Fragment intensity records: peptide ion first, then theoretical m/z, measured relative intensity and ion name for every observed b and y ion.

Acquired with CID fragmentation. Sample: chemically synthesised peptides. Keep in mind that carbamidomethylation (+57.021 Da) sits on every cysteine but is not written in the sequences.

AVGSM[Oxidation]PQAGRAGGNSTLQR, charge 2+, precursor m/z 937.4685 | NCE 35
[303.178,14] = y2, [315.166,7] = b4, [416.262,95] = y3, [462.202,29] = b5, [486.240,29] = b10^2, [517.309,145] = y4
[530.286,26] = y10^2, [550.269,15] = b12^2, [558.797,12] = y11^2, [559.254,19] = b6, [594.316,141] = y12^2, [604.341,105] = y5
[635.802,45] = b14^2, [658.345,41] = y13^2, [687.313,42] = b7, [706.871,1000] = y14^2, [718.384,88] = y6, [758.350,83] = b8
[775.406,142] = y7, [780.389,75] = y15^2, [786.383,11] = b17^2, [823.905,65] = y16^2, [832.427,354] = y8, [852.416,81] = y17^2
[901.950,181] = y18^2, [903.464,553] = y9, [971.473,135] = b10, [1042.510,127] = b11, [1099.531,641] = b12, [1116.587,62] = y11
[1156.553,43] = b13, [1187.624,56] = y12, [1270.596,57] = b14, [1315.682,5] = y13, [1357.628,30] = b15, [1412.735,34] = y14
[1458.675,61] = b16, [1571.760,116] = b17, [1699.818,301] = b18

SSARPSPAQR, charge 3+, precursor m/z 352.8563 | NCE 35
[152.092,6] = y2^2, [175.071,229] = b2, [175.119,229] = y1, [201.608,25] = b4^2, [236.137,187] = y4^2, [246.108,36] = b3
[250.135,25] = b5^2, [279.653,39] = y5^2, [293.651,147] = b6^2, [303.178,105] = y2, [328.180,131] = y6^2, [342.177,196] = b7^2
[374.215,96] = y3, [377.696,90] = b8^2, [402.210,143] = b4, [406.230,101] = y7^2, [441.725,1000] = b9^2, [441.749,1000] = y8^2
[471.267,344] = y4, [485.265,243] = y9^2, [499.262,22] = b5, [558.299,15] = y5, [586.294,77] = b6, [655.352,7] = y6
[683.347,4] = b7, [754.384,2] = b8, [811.453,1] = y7

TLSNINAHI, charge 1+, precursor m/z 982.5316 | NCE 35
[302.171,2] = b3, [340.198,32] = y3, [416.214,11] = b4, [454.241,203] = y4, [529.298,52] = b5, [567.325,100] = y5
[643.341,33] = b6, [681.368,85] = y6, [714.378,259] = b7, [768.400,283] = y7, [851.437,1000] = b8, [881.484,13] = y8

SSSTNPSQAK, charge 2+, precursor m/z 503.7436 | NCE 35
[147.113,43] = y1, [175.071,239] = b2, [218.150,126] = y2, [262.103,44] = b3, [322.672,48] = y6^2, [346.208,115] = y3
[363.151,55] = b4, [373.196,36] = y7^2, [416.712,396] = y8^2, [433.241,110] = y4, [460.228,277] = y9^2, [477.194,493] = b5
[530.293,1000] = y5, [574.247,48] = b6, [644.336,431] = y6, [661.279,146] = b7, [745.384,190] = y7, [789.337,143] = b8
[832.416,410] = y8, [860.374,101] = b9, [919.448,12] = y9

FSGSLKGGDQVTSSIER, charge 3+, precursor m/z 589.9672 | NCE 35
[175.119,43] = y1, [209.126,12] = y3^2, [235.108,113] = b2, [252.642,7] = y4^2, [292.129,6] = b3, [296.158,43] = y5^2
[304.162,54] = y2, [339.184,13] = b7^2, [346.682,131] = y6^2, [379.161,43] = b4, [396.217,48] = y7^2, [417.246,120] = y3
[425.209,62] = b9^2, [460.246,57] = y8^2, [489.238,405] = b10^2, [492.245,74] = b5, [504.278,286] = y4, [538.772,798] = b11^2
[546.270,81] = y10^2, [589.296,2] = b12^2, [591.310,11] = y5, [620.340,98] = b6, [632.812,57] = b13^2, [638.828,74] = y12^2
[676.328,51] = b14^2, [692.357,1000] = y6, [695.370,71] = y13^2, [734.383,25] = b8, [738.886,41] = y14^2, [767.397,849] = y15^2
[791.426,159] = y7, [797.391,97] = b16^2, [810.913,199] = y16^2, [849.410,67] = b9, [919.484,18] = y8, [977.469,187] = b10
[1034.511,10] = y9, [1076.537,91] = b11, [1148.554,9] = y11, [1177.585,2] = b12, [1264.617,1] = b13

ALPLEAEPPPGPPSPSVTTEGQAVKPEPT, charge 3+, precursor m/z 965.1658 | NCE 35
[346.161,3] = y3, [371.211,1] = y7^2, [395.265,8] = b4, [443.214,165] = y4, [524.308,36] = b5, [528.272,4] = y10^2
[571.309,534] = y5, [578.796,17] = y11^2, [595.345,45] = b6, [629.320,25] = y12^2, [670.377,124] = y6, [722.370,12] = y14^2
[724.388,819] = b7, [741.414,91] = y7, [814.412,14] = y16^2, [821.440,50] = b8, [869.473,29] = y8, [911.465,144] = y18^2
[918.493,68] = b9, [926.494,110] = y9, [939.976,14] = y19^2, [988.502,10] = y20^2, [1015.546,11] = b10, [1037.029,54] = y21^2
[1055.537,18] = y10, [1072.567,101] = b11, [1085.555,1000] = y22^2, [1150.076,59] = y23^2, [1156.584,27] = y11, [1169.620,12] = b12
[1185.595,21] = y24^2, [1226.142,157] = b25^2, [1250.116,12] = y25^2, [1257.632,44] = y12, [1274.668,8] = b26^2, [1339.190,425] = b27^2
[1353.705,49] = b14, [1355.185,19] = y27^2, [1356.701,4] = y13, [1387.716,2] = b28^2, [1443.733,4] = y14, [1540.785,6] = y15
[1636.858,29] = b17, [1737.906,13] = b18, [1838.953,7] = b19, [1967.996,27] = b20, [1975.997,3] = y20

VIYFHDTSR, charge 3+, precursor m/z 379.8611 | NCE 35
[131.579,1] = y2^2, [175.119,1] = y1, [213.160,6] = b2, [308.146,1] = y5^2, [376.223,1] = b3, [381.680,1] = y6^2
[463.212,1000] = y7^2, [478.226,110] = y4, [482.232,1] = b8^2, [519.754,604] = y8^2, [523.292,2] = b4, [615.284,110] = y5
[660.350,1] = b5, [762.353,13] = y6, [775.377,1] = b6, [876.425,1] = b7, [925.416,1] = y7

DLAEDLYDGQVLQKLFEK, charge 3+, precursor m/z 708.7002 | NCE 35
[212.116,1] = y3^2, [229.118,89] = b2, [276.155,1] = y2, [300.155,40] = b3, [396.734,3] = y6^2, [423.224,3] = y3
[429.198,28] = b4, [453.276,6] = y7^2, [502.811,4] = y8^2, [536.308,3] = y4, [544.225,14] = b5, [595.351,29] = y10^2
[652.864,37] = y11^2, [657.309,31] = b6, [664.403,11] = y5, [734.396,232] = y12^2, [790.938,110] = y13^2, [792.461,22] = y6
[794.896,1] = b14^2, [820.372,9] = b7, [848.451,208] = y14^2, [905.545,3] = y7, [924.973,1] = b16^2, [935.399,5] = b8
[948.491,1000] = y16^2, [989.494,1] = b17^2, [992.421,1] = b9, [1004.614,1] = y8, [1005.033,1] = y17^2, [1120.479,1] = b10
[1132.672,1] = y9, [1189.694,5] = y10, [1219.548,3] = b11, [1304.721,1] = y11, [1332.632,1] = b12, [1460.690,1] = b13
[1467.784,1] = y12

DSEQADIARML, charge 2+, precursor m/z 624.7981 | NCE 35
[203.066,13] = b2, [263.142,83] = y2, [302.186,29] = y5^2, [332.109,23] = b3, [395.218,22] = y7^2, [419.243,195] = y3
[459.247,18] = y8^2, [460.167,46] = b4, [490.281,244] = y4, [493.731,584] = b9^2, [531.205,1000] = b5, [559.251,663] = b10^2
[567.285,7] = y10^2, [603.365,137] = y5, [646.231,51] = b6, [718.392,144] = y6, [759.316,124] = b7, [789.429,145] = y7
[830.353,99] = b8, [917.487,51] = y8, [986.454,243] = b9, [1046.530,13] = y9, [1117.494,64] = b10